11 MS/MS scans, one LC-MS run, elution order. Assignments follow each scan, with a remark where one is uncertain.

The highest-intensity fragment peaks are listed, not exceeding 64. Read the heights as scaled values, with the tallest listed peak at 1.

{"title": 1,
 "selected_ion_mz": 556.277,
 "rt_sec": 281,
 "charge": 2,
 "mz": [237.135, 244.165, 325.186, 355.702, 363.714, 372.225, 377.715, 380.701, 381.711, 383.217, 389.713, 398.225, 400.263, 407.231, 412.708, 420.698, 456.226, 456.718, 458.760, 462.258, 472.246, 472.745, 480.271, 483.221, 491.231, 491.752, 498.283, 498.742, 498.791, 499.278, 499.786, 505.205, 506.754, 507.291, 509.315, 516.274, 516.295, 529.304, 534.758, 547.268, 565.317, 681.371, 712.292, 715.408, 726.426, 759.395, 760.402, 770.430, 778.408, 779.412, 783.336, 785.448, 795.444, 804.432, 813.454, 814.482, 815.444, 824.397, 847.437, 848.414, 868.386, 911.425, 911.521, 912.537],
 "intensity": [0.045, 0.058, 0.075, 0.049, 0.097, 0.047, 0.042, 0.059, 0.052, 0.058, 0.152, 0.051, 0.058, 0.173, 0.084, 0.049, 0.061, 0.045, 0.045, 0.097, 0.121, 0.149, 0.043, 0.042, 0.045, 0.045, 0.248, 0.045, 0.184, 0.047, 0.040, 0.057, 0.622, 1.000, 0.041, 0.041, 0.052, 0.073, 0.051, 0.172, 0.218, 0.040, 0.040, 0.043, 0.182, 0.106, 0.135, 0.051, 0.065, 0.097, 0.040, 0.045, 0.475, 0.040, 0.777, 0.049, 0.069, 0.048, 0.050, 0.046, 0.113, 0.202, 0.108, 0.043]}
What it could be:
- TVSS(+79.97)KERPK [99%]
Explained peaks:
244.165 y2
363.714 y6-H3PO4++
400.263 y3
407.231 y7-H3PO4++
412.708 y6++
456.226 y7++
483.221 b8++
507.291 precursor-H3PO4++
529.304 y4
547.268 precursor-H2O++
712.292 b6
726.426 y6-H3PO4
813.454 y7-H3PO4
824.397 y6
868.386 b7
911.425 y7
912.537 y8-H3PO4

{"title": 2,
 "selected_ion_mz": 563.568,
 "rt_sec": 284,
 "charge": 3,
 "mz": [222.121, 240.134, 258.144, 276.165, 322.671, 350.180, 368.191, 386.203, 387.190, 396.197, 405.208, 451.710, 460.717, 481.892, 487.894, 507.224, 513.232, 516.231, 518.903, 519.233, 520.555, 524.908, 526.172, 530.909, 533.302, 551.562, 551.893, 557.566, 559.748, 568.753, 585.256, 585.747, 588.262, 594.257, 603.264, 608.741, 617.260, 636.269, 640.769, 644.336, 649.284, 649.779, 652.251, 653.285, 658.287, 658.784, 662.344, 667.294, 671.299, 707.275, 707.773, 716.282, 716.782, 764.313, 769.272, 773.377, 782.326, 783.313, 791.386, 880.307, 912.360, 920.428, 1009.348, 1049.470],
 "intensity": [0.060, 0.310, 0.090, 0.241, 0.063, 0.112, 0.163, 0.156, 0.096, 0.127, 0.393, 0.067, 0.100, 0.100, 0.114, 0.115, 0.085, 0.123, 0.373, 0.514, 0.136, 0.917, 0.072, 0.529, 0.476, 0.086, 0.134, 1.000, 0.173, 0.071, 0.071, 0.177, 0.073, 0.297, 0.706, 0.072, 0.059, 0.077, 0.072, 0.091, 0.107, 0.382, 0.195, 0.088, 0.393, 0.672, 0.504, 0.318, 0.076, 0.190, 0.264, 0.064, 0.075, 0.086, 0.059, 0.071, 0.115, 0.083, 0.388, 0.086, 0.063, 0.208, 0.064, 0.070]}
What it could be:
- EKQSS(+79.97)EEEEKETR [80%]
- EKQS(+79.97)SEEEEKETR [20%]
The site of the modification is ambiguous.
Explained peaks under the best match:
240.134 b2-H2O
258.144 b2
276.165 y2
322.671 y5-H2O++
368.191 b3-H2O
386.203 b3
387.190 y6-H2O++
396.197 y6++
405.208 y3
451.710 y7-H2O++
460.717 y7++
516.231 y8-H2O++
520.555 y12+++
530.909 precursor-H3PO4+++
533.302 y4
557.566 precursor-H2O+++
559.748 y9-H3PO4++
603.264 y10-H3PO4++
608.741 y9++
644.336 y5-H2O
652.251 y10++
658.287 b11-H3PO4++
662.344 y5
667.294 y11-H3PO4++
671.299 b6-H3PO4
707.275 b11++
707.773 y11-NH3++
716.282 y11++
716.782 y11++ isotope
769.272 b6
773.377 y6-H2O
791.386 y6
880.307 b7-H2O
920.428 y7
1009.348 b8-H2O
1049.470 y8

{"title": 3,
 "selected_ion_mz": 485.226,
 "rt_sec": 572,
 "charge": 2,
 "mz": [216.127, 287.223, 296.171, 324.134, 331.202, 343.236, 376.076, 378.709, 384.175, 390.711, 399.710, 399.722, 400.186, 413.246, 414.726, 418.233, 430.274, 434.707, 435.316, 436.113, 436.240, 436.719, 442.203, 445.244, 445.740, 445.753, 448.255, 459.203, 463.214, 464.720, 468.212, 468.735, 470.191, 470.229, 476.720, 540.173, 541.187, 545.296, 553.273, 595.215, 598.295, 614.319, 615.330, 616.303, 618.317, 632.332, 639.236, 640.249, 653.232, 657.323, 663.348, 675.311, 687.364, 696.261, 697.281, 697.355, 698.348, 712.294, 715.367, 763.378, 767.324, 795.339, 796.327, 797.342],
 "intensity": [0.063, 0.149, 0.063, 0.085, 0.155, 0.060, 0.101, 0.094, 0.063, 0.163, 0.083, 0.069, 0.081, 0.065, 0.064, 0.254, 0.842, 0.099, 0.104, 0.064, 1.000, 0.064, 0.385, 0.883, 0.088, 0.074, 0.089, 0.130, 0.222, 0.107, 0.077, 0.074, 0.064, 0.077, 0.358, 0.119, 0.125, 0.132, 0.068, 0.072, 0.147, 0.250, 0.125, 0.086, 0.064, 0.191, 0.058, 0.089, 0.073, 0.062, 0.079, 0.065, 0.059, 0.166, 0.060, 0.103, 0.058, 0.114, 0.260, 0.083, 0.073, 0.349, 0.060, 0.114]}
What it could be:
- TRS(+79.97)DVGVR [70%]
- T(+79.97)RSDVGVR [30%]
The site of the modification is ambiguous.
Explained peaks under the best match:
331.202 y3
413.246 y4-NH3
430.274 y4
434.707 y7++
436.240 precursor-H3PO4++
442.203 b4-H3PO4
476.720 precursor-NH3++
540.173 b4
545.296 y5
598.295 b6-H3PO4
614.319 y6-H3PO4
639.236 b5
696.261 b6
697.355 b7-H3PO4
712.294 y6
795.339 b7

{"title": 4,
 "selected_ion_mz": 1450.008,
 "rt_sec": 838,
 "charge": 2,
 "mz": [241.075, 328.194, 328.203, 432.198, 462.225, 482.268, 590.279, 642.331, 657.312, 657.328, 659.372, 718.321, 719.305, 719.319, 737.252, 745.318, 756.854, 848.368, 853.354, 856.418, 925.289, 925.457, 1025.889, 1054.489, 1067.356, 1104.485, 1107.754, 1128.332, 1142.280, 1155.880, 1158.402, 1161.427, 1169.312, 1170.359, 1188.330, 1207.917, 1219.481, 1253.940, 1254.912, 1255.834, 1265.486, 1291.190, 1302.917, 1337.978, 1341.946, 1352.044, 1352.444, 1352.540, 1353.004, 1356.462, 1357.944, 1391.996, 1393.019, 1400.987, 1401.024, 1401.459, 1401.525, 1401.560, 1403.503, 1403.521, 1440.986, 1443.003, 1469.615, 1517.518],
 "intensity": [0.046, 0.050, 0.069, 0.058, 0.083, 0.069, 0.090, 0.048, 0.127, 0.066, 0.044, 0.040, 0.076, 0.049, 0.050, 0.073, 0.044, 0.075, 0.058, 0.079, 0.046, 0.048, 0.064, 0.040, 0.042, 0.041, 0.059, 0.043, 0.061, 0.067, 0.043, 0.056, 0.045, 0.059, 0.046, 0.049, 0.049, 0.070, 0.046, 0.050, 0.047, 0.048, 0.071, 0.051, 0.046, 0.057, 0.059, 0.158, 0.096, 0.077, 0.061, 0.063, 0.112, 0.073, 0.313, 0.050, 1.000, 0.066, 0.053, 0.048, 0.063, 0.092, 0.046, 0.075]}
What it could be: none found

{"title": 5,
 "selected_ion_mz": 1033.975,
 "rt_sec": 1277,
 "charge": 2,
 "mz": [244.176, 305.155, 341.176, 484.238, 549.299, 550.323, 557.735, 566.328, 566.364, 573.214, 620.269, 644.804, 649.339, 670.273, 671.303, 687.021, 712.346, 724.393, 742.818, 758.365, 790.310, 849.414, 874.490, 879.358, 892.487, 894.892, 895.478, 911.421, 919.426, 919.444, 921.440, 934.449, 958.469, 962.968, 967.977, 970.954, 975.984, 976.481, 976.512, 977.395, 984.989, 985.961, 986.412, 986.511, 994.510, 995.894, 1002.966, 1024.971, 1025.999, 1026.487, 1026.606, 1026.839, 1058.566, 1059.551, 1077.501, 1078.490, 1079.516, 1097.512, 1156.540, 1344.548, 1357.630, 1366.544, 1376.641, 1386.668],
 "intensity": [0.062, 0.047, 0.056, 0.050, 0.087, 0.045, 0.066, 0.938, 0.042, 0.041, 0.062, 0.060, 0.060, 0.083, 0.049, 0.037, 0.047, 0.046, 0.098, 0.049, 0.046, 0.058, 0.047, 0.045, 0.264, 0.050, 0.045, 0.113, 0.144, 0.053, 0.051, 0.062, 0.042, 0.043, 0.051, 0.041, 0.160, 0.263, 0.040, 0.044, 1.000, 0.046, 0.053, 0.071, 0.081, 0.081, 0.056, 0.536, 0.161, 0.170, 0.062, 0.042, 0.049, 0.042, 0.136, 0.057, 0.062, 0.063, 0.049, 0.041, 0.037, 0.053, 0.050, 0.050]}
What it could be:
- ETPRPEGGSPS(+79.97)PAGTPPQPK [90%]
Explained peaks:
549.299 y5-NH3
566.328 y5
724.393 y7
892.487 y9
911.421 b9
984.989 precursor-H3PO4++
1024.971 precursor-H2O++
1058.566 y11-H3PO4
1077.501 b11-H3PO4
1156.540 y11

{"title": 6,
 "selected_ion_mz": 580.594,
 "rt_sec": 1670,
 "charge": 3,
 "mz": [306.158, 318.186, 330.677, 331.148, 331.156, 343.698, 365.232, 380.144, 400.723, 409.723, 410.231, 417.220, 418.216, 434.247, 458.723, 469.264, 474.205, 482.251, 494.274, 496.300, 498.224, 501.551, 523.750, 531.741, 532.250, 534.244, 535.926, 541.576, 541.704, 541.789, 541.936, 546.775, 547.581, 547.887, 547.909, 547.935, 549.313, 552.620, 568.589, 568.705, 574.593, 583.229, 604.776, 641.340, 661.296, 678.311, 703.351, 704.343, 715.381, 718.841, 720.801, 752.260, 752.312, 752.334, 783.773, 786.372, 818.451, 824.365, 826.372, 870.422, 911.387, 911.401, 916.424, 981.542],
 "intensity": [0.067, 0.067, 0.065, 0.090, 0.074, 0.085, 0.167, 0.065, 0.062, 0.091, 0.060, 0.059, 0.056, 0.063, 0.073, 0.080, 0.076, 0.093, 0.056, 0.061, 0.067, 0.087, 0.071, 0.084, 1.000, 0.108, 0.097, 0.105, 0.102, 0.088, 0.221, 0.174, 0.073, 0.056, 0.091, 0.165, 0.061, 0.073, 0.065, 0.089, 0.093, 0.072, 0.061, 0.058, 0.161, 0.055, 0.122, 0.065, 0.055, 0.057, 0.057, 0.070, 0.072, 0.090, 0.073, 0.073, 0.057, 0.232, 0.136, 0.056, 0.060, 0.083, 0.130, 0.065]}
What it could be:
- VHKPSS(+79.97)LSYEPEMR [75%]
- VHKPS(+79.97)SLSYEPEMR [15%]
- VHKPSSLS(+79.97)YEPEMR [10%]
The site of the modification is ambiguous.
Explained peaks under the best match:
306.158 y2
331.156 y5++
365.232 b3
380.144 internal SYE
409.723 b8-H3PO4++
458.723 b8++
531.741 b9-NH3++
532.250 y4
547.581 y13+++
547.935 precursor-H3PO4+++
549.313 b5
574.593 precursor-H2O+++
604.776 b10++
661.296 y5
703.351 y12-H3PO4++
752.334 y12++
818.451 b8-H3PO4
824.365 y6
911.387 y7
916.424 b8

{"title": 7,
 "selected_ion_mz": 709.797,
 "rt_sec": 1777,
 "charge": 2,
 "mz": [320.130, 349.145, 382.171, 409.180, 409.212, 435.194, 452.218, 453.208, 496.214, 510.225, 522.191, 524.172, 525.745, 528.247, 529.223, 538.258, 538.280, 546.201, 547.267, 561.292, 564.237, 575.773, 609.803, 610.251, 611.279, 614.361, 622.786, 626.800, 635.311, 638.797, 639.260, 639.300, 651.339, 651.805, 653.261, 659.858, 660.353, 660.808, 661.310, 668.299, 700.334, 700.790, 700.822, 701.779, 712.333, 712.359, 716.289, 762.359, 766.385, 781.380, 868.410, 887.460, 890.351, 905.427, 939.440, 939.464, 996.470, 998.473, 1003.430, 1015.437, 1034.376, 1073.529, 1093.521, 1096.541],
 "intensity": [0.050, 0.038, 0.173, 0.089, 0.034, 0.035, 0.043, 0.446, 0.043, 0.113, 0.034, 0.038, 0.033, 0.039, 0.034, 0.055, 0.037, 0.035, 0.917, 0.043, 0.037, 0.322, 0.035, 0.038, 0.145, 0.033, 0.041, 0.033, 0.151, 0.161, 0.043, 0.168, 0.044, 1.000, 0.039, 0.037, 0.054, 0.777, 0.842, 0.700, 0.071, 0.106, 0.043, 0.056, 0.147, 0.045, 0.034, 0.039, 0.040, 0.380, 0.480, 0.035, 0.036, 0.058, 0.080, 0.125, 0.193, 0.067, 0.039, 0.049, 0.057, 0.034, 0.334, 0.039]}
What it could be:
- S(+79.97)TGPGASLGTGYDR [80%]
- ST(+79.97)GPGASLGTGYDR [15%]
The site of the modification is ambiguous.
Explained peaks under the best match:
382.171 b5-H3PO4
435.194 y3-H2O
453.208 y3
510.225 y4
538.258 y11-H2O++
547.267 y11++
575.773 y12++
611.279 y5
660.808 precursor-H3PO4++
661.310 precursor-H3PO4++ isotope
668.299 y6
700.790 precursor-H2O++
781.380 y7
868.410 y8
939.464 y9
996.470 y10
1093.521 y11

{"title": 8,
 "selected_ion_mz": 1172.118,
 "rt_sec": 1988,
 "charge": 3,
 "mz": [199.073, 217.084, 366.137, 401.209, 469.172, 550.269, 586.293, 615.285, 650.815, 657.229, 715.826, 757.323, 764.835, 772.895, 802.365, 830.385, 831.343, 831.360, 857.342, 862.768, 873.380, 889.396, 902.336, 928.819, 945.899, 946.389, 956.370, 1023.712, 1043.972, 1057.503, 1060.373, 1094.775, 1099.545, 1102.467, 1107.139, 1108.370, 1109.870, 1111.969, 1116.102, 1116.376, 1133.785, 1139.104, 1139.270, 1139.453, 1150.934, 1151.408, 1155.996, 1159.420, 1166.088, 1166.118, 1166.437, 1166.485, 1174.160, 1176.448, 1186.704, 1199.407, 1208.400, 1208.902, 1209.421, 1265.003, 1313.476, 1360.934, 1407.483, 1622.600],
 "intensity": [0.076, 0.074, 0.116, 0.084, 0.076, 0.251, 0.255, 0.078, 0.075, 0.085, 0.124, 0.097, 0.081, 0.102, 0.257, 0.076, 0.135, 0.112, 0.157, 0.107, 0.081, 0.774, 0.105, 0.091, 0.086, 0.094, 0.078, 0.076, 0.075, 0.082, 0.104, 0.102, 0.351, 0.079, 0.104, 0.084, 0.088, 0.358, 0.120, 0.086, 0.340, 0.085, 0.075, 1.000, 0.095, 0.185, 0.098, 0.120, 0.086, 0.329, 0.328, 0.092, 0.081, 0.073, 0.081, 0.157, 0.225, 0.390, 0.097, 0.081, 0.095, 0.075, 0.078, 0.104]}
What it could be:
- ESES(+79.97)ALM(+15.99)EDRDESEVS(+79.97)DEGGSPISSEGQEPR [25%]
- ESES(+79.97)ALM(+15.99)EDRDESEVSDEGGS(+79.97)PISSEGQEPR [25%]
- ESES(+79.97)ALM(+15.99)EDRDES(+79.97)EVSDEGGSPISSEGQEPR [10%]
- ES(+79.97)ESALM(+15.99)EDRDESEVS(+79.97)DEGGSPISSEGQEPR [5%]
The site of the modification is ambiguous.
Explained peaks under the best match:
199.073 b2-H2O
217.084 b2
401.209 y3
550.269 y10++
586.293 y5
650.815 y13++
802.365 y7
889.396 y8
902.336 b15++
1099.545 y10
1139.453 precursor-H3PO4+++
1159.420 b21-H3PO4++
1166.118 precursor-H2O+++
1166.437 precursor-NH3+++
1199.407 b21-H2O++
1208.400 b21++
1208.902 b21++ isotope
1313.476 b23++

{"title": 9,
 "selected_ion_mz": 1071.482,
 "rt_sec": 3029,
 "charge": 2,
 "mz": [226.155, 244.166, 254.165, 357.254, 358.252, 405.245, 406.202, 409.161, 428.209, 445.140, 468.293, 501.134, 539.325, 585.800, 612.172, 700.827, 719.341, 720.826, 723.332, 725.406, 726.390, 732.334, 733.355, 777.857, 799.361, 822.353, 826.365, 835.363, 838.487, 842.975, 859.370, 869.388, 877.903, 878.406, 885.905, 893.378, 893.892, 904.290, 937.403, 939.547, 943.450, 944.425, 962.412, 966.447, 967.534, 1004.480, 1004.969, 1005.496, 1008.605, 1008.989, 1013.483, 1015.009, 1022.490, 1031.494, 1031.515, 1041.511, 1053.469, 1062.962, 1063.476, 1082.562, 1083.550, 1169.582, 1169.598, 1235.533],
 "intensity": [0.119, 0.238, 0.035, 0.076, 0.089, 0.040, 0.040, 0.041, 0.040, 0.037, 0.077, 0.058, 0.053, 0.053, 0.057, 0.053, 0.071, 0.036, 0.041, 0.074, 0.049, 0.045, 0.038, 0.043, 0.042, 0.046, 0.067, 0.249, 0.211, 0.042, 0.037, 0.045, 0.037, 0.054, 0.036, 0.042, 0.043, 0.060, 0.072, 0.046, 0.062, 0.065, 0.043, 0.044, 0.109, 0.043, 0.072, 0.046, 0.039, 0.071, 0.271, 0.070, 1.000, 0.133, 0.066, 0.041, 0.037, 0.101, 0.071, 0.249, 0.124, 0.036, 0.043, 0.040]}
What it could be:
- RPTLAWLEDSSS(+79.97)C(+57.02)SDIPK [45%]
- RPTLAWLEDSS(+79.97)SC(+57.02)SDIPK [45%]
The site of the modification is ambiguous.
Explained peaks under the best match:
226.155 y2-H2O
244.166 y2
254.165 b2
357.254 y3
468.293 b4
539.325 b5
719.341 y6
725.406 b6
838.487 b7
893.378 b15++
939.547 a8
944.425 y17-H3PO4++
962.412 y9-H3PO4
967.534 b8
1022.490 precursor-H3PO4++
1062.962 precursor-NH3++
1082.562 b9
1169.598 b10

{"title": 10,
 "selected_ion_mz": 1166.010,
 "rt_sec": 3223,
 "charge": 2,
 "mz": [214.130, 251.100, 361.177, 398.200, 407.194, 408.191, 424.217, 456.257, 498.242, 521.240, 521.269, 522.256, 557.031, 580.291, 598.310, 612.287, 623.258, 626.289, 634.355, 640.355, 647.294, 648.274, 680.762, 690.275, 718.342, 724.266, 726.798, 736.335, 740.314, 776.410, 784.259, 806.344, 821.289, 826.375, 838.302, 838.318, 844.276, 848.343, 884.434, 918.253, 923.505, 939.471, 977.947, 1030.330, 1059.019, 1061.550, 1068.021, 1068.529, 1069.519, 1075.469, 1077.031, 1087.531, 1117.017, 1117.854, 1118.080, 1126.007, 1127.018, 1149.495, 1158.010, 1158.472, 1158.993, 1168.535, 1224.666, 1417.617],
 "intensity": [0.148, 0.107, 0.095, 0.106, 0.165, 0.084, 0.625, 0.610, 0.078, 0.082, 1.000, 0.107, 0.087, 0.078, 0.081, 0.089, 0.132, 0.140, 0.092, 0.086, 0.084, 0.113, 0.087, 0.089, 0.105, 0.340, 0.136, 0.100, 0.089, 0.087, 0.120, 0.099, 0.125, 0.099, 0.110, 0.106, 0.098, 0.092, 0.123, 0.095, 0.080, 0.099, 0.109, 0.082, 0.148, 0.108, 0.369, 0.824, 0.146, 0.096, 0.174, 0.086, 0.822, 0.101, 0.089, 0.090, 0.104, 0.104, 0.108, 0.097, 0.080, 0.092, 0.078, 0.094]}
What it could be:
- RGS(+79.97)DIDNPTLTVMDIS(+79.97)PPSR [90%]
Explained peaks:
214.130 b2
456.257 y4
623.258 y5
626.289 b6-H3PO4
724.266 b6
736.335 y6
821.289 b7-NH3
838.302 b7
884.434 y8-H3PO4
1117.017 precursor-H3PO4++
1149.495 b10

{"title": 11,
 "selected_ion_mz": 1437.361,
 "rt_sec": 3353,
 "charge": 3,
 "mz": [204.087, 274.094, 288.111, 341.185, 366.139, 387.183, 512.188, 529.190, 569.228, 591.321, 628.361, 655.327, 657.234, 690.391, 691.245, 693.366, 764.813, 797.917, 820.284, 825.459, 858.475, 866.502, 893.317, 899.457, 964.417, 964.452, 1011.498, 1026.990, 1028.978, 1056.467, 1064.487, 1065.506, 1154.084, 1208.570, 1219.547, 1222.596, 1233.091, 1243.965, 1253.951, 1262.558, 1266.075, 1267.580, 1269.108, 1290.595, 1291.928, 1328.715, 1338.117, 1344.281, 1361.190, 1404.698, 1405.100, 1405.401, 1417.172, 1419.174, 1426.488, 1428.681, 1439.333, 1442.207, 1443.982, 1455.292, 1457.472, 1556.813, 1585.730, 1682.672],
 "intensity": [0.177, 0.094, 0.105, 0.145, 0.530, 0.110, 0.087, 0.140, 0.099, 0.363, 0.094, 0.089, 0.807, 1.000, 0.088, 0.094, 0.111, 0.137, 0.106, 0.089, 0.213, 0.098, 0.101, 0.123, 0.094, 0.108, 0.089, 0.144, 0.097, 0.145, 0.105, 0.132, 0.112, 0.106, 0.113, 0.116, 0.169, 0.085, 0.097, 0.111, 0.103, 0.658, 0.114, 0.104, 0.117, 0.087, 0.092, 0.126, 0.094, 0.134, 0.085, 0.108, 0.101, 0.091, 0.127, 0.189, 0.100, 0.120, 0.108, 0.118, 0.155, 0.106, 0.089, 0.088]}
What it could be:
- (+42.01)-AQVLHVPAPFPGTPGPASPPAFPAKDPDPPYSVET(+79.97)PYGYR [20%]
- (+42.01)-AQVLHVPAPFPGTPGPAS(+79.97)PPAFPAKDPDPPYSVETPYGYR [20%]
- (+42.01)-AQVLHVPAPFPGT(+79.97)PGPASPPAFPAKDPDPPYSVETPYGYR [15%]
The site of the modification is ambiguous.
Explained peaks under the best match:
341.185 b3
591.321 b5
655.327 y5
690.391 b6
858.475 b8
1404.698 precursor-H3PO4+++

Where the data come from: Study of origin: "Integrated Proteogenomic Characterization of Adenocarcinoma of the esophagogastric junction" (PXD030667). The biological source of the sample is Homo sapiens. The proteins had been digested by trypsin. The peptides were measured on autoflex.